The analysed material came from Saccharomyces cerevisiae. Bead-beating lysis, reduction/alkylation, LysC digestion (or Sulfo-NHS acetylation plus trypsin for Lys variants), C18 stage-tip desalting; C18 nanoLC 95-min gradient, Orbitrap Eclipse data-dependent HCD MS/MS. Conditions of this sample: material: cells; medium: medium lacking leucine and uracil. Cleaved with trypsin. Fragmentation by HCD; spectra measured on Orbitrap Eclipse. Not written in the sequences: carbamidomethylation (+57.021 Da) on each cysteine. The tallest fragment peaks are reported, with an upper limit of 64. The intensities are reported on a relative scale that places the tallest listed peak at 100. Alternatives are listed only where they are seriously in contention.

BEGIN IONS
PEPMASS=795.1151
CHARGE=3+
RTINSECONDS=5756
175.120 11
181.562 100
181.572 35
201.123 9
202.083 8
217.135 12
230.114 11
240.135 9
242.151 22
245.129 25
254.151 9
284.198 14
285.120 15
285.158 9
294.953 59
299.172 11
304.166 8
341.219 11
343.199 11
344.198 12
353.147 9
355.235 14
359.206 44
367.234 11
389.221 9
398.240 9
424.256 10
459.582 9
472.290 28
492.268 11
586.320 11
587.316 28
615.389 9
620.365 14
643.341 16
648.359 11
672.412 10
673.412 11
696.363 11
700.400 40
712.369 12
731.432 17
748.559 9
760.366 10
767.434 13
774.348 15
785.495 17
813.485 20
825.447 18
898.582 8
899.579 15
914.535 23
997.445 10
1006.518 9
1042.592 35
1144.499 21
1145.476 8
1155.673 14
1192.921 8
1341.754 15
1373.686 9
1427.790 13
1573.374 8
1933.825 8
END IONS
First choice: AK(ac)TSNVSILSGQLQTLLDLPSR
Conf.: confident, 98%
Modifications: acetylation on K2 | Chemical formula: C103H179N29O35 | Calculated mass: 2382.3118 Da | Share of listed intensity explained: 36% | Backbone bonds with an ion: 13 of 21 | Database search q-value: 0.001 | Observed mass: 2382.323 Da | Residues the ladder does not order: A1-K2, S4-V6, S7-L9, S10-Q12, P20-S21
Peak annotations:
- 175.12: y1
- 359.21: y3
- 472.29: y4
- 587.32: y5
- 700.40: y6
- 813.49: y7
- 914.54: y8
- 1042.59: y9
- 1155.67: y10
- 1427.79: y13
- 242.15: b2
- 343.20: b3
- 643.34: b6
- 1341.75: b13
- 285.16: y5-H2O(2+)
- 398.24: y7-H2O(2+)
- 712.37: b7-H2O
- 825.45: b8-H2O
- 299.17: int GQL